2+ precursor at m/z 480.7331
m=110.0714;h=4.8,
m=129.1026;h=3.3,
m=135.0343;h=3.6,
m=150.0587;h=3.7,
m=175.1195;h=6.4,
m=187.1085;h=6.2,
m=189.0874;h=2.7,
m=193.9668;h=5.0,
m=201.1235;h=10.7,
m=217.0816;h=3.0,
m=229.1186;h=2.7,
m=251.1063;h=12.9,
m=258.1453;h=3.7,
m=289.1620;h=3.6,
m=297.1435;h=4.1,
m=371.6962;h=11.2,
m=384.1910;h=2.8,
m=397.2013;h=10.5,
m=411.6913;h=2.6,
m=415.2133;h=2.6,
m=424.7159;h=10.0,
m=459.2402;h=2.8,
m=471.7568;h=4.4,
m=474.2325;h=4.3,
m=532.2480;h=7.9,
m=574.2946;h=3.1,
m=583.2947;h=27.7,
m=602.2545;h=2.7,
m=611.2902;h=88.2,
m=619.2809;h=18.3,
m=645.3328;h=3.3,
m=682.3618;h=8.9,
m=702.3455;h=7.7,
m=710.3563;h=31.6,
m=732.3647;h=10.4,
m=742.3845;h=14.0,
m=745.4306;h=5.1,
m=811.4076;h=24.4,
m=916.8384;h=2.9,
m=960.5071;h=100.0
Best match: RETSHVTM
Probability: 0.95
Mods: none
Molecular formula: C38H65N13O14S
Theoretical neutral mass: 959.4495 Da
Precursor mass error: +2.3 ppm
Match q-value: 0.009
Protein match: E3 ubiquitin-protein transferase MAEA (MAEA, Q7L5Y9)
Taxon: Homo sapiens
Residues whose order the peaks leave open: R1-S4
Matched peaks:
mz,ion
611.2902,b5
710.3563,b6
583.2947,a5
811.4076,b7
251.1063,y2
397.2013,b7-H2O^2
682.3618,a6
110.0714,imm(H)
474.2325,b4
297.1435,b5-H2O^2
150.0587,y1

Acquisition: The biological source of the sample is Homo sapiens. The peptides were not produced by a protease digestion step. Spectra were acquired on Orbitrap Ascend.